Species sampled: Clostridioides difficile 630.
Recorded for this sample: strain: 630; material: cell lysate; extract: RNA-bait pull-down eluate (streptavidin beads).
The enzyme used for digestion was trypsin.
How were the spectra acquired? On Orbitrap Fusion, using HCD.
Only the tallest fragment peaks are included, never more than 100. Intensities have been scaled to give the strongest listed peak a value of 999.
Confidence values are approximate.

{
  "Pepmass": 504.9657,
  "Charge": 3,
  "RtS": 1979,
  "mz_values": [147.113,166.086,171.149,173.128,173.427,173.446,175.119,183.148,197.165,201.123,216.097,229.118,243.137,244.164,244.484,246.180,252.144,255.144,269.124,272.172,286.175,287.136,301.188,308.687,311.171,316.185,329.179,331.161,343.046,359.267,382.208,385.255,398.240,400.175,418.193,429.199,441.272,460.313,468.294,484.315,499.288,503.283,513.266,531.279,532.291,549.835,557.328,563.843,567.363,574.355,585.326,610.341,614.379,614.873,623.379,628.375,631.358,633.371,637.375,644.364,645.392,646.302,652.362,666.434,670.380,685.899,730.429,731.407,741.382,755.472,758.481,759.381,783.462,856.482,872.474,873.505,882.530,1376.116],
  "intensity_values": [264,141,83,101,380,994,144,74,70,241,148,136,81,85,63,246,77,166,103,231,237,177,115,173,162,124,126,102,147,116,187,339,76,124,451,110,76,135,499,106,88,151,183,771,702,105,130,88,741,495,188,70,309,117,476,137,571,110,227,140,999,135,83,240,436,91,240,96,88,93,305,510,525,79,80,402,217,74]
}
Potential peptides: {"KLELEGLVVM[Oxidation]LPR": "confident"}
Modifications: oxidation on M10 | Explained intensity: 31% | Bonds covered: 8 of 12 | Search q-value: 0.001 | Observed mass: 1511.875 Da
Peak annotations: 175.119 = y1 | 272.172 = y2 | 385.255 = y3 | 532.291 = y4 | 631.358 = y5 | 316.185 = y5²⁺ | 730.429 = y6 | 484.315 = b4 | 670.380 = b6 | 783.462 = b7 | 882.530 = b8 | 255.144 = y2-NH3 | 468.294 = y4-CH4SO | 567.363 = y5-CH4SO | 666.434 = y6-CH4SO | 652.362 = b6-H2O | 499.288 = prec-NH3³⁺ | 429.199 = internal ELEG